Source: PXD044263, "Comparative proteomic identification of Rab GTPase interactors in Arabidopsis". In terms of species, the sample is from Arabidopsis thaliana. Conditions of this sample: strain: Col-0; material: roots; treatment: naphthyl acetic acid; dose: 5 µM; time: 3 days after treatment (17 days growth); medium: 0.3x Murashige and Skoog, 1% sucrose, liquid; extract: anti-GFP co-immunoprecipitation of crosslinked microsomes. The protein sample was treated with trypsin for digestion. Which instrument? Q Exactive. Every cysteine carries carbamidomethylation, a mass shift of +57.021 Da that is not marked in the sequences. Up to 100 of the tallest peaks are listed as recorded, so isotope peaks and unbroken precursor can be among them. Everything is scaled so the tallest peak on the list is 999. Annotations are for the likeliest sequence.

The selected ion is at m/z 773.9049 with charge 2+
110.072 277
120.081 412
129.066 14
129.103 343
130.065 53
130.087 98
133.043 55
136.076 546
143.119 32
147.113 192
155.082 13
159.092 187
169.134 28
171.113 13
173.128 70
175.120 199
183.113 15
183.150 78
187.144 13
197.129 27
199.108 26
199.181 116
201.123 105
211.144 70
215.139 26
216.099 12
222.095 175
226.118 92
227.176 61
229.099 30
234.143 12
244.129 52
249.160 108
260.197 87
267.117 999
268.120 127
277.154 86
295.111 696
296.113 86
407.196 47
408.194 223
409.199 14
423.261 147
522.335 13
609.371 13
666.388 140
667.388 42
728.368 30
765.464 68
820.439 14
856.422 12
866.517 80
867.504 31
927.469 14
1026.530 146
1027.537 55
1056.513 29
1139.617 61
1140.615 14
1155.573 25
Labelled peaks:
  147.113 y1 +K
  260.197 y2 +I
  423.261 y3 +Y
  522.335 y4 +V
  666.388 y6 +GS
  1026.530 y9 +CTV
  1139.617 y10 +L
  295.111 b2 +MY
  408.194 b3 +L
  129.103 y1-18
  130.087 y1-17
  267.117 a2
  173.128 internal TV-28
  183.113 internal TV-18
  199.181 internal LL-28
  201.123 internal TV
  226.118 internal VGS-18
  227.176 internal LL
  244.129 internal VGS
  249.160 internal YL-28
  277.154 internal YL
  407.196 internal GSVY
  133.043 imm. C(cam)
  136.076 imm. Y
  268.120 a2 M+1
  296.113 b2 M+1
  409.199 b3 M+1
  667.388 y6 M+1
  1027.537 y9 M+1
  1140.615 y10 M+1
Top candidate: MYLLCTVGSVYIK
How sure: very high, 99%
Mods: only the fixed ones; Formula: C71H115N15O19S2; Precursor mass error: +1.1 ppm; Share of listed intensity explained: 71%; Order not shown by the fragments: M1-Y2, C5-V7, G8-S9